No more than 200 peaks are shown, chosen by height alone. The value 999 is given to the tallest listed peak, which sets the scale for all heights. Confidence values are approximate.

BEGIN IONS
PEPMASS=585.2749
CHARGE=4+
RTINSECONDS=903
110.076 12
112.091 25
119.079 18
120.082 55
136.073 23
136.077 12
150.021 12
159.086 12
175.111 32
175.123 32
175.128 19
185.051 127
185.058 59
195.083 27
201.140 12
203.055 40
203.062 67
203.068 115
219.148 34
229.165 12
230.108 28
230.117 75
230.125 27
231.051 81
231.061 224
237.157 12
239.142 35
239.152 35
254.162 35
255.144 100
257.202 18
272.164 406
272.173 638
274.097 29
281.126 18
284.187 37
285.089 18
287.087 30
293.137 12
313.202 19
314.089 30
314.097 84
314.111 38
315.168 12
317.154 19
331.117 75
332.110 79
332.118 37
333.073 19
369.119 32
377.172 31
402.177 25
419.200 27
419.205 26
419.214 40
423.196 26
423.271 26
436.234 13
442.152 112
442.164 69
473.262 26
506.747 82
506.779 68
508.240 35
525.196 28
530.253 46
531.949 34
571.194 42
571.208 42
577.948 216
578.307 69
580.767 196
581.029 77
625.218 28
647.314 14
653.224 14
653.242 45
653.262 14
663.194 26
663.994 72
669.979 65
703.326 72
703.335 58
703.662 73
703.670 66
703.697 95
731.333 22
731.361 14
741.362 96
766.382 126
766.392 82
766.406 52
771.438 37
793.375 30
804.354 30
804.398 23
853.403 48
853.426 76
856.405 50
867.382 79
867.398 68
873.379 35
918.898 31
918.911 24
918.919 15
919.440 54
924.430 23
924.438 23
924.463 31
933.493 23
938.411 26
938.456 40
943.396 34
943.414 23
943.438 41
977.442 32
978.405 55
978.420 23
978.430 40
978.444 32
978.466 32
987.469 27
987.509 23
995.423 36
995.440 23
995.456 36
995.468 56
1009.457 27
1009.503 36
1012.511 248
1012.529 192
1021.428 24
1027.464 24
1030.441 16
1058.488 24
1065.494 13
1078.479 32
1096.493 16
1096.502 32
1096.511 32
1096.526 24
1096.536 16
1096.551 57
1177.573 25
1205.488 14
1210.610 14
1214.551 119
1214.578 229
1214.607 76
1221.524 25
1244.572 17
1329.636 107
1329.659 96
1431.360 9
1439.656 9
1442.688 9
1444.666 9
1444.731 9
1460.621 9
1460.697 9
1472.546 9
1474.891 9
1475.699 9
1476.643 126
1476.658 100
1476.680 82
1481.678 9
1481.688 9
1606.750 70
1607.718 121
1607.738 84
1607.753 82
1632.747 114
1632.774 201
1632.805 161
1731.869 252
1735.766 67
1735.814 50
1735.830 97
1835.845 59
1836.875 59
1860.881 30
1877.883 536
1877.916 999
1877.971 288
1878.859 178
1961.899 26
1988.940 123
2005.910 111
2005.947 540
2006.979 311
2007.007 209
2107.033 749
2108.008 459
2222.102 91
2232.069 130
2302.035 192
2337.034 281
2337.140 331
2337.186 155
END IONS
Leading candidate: DDTQFVRFDSDAASPREEPR 99%
Modified residues: none
Elemental formula: C98H148N30O37
Theoretical neutral mass: 2337.0622 Da
Error: +3.6 ppm
Bonds covered: 12 of 19
From protein: HLA class I histocompatibility antigen, B alpha chain (HLA-B, P01889)
Protein positions: 53-72
Organism: Homo sapiens
Order taken from the database: S10-D11, A12-R16
Peak labels: y1 at 175.123, y2 at 272.173, y4 at 530.253, y9 at 1012.511, y9++ at 506.747, y11 at 1214.578, y12 at 1329.636, y13 at 1476.680, y14 at 1632.774, y15 at 1731.869, y15+++ at 577.948, y16 at 1878.859, y17 at 2006.979, y18 at 2108.008, y18+++ at 703.335, b2 at 231.061, b3 at 332.110, b8 at 1009.503, y2-H2O at 254.162, y2-NH3 at 255.144, y6-NH3 at 766.382, y7-NH3 at 853.426, y8-NH3 at 924.463, y9-NH3 at 995.468, y16-H2O at 1860.881, y17-H2O at 1988.940, b3-H2O at 314.097, b4-H2O at 442.152, b7-NH3++ at 423.196, a2 at 203.068, parent-H2O++++ at 580.767, parent-NH3++++ at 581.029, int. AAS at 230.117, int. RFD at 419.205, imm F at 120.082, y18+++ M+1 at 703.662, y18+++ M+1 at 703.670

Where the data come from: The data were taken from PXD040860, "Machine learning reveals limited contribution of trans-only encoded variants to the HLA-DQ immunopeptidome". This sample is of Homo sapiens origin. Recorded for this sample: run type: fraction series; strain: IHW09023; material: HLA-homozygous B lymphoblastoid cells; medium: RPMI with 15% fetal bovine serum and sodium pyruvate; extract: HLA-DQ-bound peptides (SPVL3 antibody affinity eluate); fraction: RP-HPLC fraction 19. Which protease was used? None; the peptides were measured undigested. The instrument was TripleTOF 5600.